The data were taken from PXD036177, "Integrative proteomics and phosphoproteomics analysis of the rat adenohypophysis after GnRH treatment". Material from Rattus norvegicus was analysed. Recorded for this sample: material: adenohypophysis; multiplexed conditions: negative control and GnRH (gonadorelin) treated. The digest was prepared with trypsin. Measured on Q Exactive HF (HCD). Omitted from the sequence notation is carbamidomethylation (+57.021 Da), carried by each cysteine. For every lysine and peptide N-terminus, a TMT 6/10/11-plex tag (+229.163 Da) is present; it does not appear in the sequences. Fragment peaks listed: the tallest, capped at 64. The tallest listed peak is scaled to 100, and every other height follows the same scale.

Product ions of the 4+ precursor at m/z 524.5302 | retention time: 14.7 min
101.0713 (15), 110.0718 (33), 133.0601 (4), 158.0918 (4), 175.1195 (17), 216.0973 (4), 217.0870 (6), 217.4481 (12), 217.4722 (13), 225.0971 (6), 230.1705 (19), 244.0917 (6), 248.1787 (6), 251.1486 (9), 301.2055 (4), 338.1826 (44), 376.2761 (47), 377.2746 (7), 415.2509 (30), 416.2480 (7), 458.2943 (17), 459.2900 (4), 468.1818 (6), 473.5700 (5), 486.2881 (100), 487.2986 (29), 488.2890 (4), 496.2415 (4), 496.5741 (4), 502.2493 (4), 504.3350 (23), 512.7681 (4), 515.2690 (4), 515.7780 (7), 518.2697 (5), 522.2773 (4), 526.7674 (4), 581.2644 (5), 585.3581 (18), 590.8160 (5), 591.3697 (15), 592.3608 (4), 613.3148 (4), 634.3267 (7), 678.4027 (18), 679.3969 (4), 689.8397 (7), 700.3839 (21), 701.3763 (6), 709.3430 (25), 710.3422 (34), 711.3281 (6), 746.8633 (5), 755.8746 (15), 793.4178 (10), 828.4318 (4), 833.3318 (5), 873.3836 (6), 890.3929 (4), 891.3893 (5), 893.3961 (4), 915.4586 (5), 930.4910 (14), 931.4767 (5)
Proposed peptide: ANAVDQSHLHDSSQK
Confidence: 99%
PTMs: only the fixed ones
Theoretical neutral mass: 2094.0860 Da
Mass error: +2.7 ppm
Bond coverage: 14 of 14
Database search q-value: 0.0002
Protein: Phosphoinositide 3-kinase regulatory subunit 4 (Pik3r4, P0C0R5)
Residues the ladder does not order: none
Marked peaks: y1 = 376.2761, y2 = 504.3350, y3 = 591.3697, y4 = 678.4027, y5 = 793.4178, y6 = 930.4910, y8^2 = 590.8160, y9^2 = 634.3267, y11^2 = 755.8746, b1 = 301.2055, b2 = 415.2509, b3 = 486.2881, b4 = 585.3581, b5 = 700.3839, b6 = 828.4318, b7 = 915.4586, b8^2 = 526.7674, b11^2 = 709.3430, b12^3 = 502.2493, y2-17 = 487.2986, y10-17^2 = 689.8397, y11-18^2 = 746.8633, a3 = 458.2943, internal QS = 216.0973, internal SH = 225.0971, internal DQ = 244.0917, internal HL = 251.1486, internal SHL = 338.1826, internal DQSH = 468.1818, imm. Q = 101.0713, imm. H = 110.0718, tag ion = 230.1705